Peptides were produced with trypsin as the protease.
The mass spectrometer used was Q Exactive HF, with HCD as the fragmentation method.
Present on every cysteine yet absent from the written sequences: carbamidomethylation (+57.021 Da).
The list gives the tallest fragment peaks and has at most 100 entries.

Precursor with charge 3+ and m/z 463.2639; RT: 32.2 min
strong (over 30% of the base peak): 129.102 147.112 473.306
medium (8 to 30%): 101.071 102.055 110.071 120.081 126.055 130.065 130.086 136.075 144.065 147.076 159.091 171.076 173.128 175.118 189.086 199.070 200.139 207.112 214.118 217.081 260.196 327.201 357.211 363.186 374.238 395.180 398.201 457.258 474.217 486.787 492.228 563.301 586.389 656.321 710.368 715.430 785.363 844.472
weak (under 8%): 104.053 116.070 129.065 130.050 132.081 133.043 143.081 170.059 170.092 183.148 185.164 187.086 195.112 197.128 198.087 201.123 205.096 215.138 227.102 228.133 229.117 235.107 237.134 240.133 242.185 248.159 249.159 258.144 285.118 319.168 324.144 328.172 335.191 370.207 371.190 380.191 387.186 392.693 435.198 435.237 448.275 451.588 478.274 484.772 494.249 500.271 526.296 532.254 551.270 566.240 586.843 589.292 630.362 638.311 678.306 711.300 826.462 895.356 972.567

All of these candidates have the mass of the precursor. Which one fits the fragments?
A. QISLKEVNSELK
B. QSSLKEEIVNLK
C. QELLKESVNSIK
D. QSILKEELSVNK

Answer: B

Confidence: 99%
Assigned peaks: 147.112: y1, 260.196: y2, 374.238: y3, 473.306: y4, 586.389: y5, 715.430: y6, 844.472: y7, 972.567: y8, 486.787: y8^2, 586.843: y10^2, 630.362: y11^2, 129.102: y1-18, 130.086: y1-17, 242.185: y2-18, 357.211: y3-17, 826.462: y7-18, 478.274: y8-17^2, 198.087: b2-18, 199.070: b2-17, 285.118: b3-18, 398.201: b4-18, 526.296: b5-18, 656.321: b6-17, 328.172: b6-18^2, 785.363: b7-17, 392.693: b7-18^2, 101.071: a1, 457.258: precursor-18^3, 327.201: int. IVN, 387.186: int. KEE, 500.271: int. LKEE, 102.055: immonium E
Likely co-fragmented peptide: AWHVGCWESEK, 3+, precursor 463.54. Ions: 363.186: y3, 395.180: b3, 492.228: y4, 494.249: b4, 551.270: b5, 678.306: y5, 711.300: b6, 895.356: y7